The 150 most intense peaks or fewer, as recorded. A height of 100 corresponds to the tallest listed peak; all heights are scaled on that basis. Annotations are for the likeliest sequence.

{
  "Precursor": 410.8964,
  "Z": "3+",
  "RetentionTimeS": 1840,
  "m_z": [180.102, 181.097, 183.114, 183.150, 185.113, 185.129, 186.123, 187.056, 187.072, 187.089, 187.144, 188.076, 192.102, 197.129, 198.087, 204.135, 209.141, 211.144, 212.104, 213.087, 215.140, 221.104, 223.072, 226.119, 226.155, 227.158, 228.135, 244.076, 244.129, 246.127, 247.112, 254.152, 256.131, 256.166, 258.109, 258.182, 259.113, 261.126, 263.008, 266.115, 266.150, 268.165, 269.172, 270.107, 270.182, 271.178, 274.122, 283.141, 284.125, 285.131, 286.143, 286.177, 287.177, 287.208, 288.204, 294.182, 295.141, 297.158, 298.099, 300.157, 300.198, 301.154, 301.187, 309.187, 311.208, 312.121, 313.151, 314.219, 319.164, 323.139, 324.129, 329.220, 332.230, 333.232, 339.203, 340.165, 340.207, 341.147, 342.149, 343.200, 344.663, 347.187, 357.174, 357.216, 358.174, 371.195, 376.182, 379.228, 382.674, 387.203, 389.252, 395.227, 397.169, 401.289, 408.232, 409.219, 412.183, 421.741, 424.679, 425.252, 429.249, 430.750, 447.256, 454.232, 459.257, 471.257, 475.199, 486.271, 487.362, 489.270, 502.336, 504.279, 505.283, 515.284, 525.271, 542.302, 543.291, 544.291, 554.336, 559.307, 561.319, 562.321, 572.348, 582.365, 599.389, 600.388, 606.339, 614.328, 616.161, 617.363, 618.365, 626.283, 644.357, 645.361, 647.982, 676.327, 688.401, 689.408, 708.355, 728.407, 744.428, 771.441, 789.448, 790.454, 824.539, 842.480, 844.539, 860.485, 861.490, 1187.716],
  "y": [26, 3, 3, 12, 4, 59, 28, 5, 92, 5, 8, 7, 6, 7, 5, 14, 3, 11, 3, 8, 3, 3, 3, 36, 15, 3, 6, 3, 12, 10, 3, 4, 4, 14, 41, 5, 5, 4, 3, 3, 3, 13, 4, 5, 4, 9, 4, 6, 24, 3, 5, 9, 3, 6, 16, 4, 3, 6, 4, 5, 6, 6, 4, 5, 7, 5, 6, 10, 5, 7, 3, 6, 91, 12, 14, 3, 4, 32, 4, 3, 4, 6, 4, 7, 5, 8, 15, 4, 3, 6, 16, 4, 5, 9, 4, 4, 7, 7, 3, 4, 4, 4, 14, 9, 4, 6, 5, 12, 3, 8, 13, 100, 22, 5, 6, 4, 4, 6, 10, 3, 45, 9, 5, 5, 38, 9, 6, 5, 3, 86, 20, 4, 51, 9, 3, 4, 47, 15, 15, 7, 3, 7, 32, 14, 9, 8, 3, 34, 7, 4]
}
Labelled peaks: [(185.129, "int. AL"), (186.123, "y1-H2O"), (187.072, "b2"), (188.076, "b2 isotope"), (204.135, "y1"), (244.129, "y4-NH3++"), (256.166, "int. AAL"), (258.109, "b3"), (259.113, "b3 isotope"), (268.165, "int. LAT-H2O"), (269.172, "int. LAT-H2O isotope"), (286.143, "int. LGD"), (286.177, "int. LAT"), (301.154, "int. GDK"), (309.187, "y5++"), (314.219, "y2-H2O"), (332.230, "y2"), (333.232, "y2 isotope"), (343.200, "a4"), (357.216, "int. ALAT"), (371.195, "b4"), (395.227, "y7++"), (421.741, "y8-H2O++"), (429.249, "y3-H2O"), (430.750, "y8++"), (447.256, "y3"), (486.271, "y4-H2O"), (504.279, "y4"), (505.283, "y4 isotope"), (525.271, "b6-H2O"), (617.363, "y5"), (618.365, "y5 isotope"), (688.401, "y6"), (689.408, "y6 isotope"), (771.441, "y7-H2O"), (789.448, "y7"), (790.454, "y7 isotope"), (842.480, "y8-H2O"), (860.485, "y8"), (861.490, "y8 isotope")]
First choice: DAALATALGDKK[+57.0215]
Estimated probability: 70%
Lower-ranked matches: -

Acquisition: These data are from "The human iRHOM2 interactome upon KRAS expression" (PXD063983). Source species: Homo sapiens. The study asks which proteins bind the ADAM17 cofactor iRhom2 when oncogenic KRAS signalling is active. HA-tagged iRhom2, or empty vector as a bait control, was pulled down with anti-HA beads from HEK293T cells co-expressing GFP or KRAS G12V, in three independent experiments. Recorded for this sample: material: cells (anti-HA immunoprecipitate); genotype: HA-iRhom2 wild type; treatment: KRAS G12V expression; medium: DMEM high glucose with 10% FBS; extract: anti-HA pull-down, on-bead tryptic digest. Enzyme: trypsin. The measurements used Q Exactive as the mass spectrometer and HCD for fragmentation.